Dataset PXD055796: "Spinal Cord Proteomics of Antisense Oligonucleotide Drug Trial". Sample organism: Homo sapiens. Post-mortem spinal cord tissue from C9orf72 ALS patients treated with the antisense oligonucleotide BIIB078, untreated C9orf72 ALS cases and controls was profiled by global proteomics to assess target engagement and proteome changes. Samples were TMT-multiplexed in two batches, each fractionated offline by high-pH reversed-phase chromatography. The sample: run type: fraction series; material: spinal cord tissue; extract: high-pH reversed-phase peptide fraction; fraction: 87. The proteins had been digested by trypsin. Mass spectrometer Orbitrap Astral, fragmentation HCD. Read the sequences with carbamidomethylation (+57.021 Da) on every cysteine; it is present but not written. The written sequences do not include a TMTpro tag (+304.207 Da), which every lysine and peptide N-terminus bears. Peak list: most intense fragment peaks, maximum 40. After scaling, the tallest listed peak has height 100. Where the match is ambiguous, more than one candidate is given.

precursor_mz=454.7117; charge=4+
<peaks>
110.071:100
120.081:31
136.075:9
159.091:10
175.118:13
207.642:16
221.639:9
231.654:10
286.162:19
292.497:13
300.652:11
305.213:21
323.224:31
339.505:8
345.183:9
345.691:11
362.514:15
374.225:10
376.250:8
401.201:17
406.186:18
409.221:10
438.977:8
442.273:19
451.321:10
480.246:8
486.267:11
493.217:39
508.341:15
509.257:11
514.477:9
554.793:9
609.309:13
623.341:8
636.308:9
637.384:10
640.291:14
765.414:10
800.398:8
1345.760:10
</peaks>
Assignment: HWHHNCFSCAR
Est. probability: 0.99
Formula: C72[13C]7H111N25[15N]2O19S2; Theoretical neutral mass: 1814.8167 Da; Precursor error: +0.6 ppm; Bonds covered: 7 of 10; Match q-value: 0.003; Source protein: Four and a half LIM domains protein 3 (FHL3, Q13643); Location: 243-253; Precursor neutral mass: 1814.818 Da
Fragment ions:
  110.07 imm H
  493.22 y_4
  120.08 imm F
  305.21 cleaved tag
  442.27 b_1
  406.19 y_3
  640.29 y_5
  175.12 y_1
  159.09 imm W
  765.41 b_3
  221.64 b_1 2+
  339.51 b_5 3+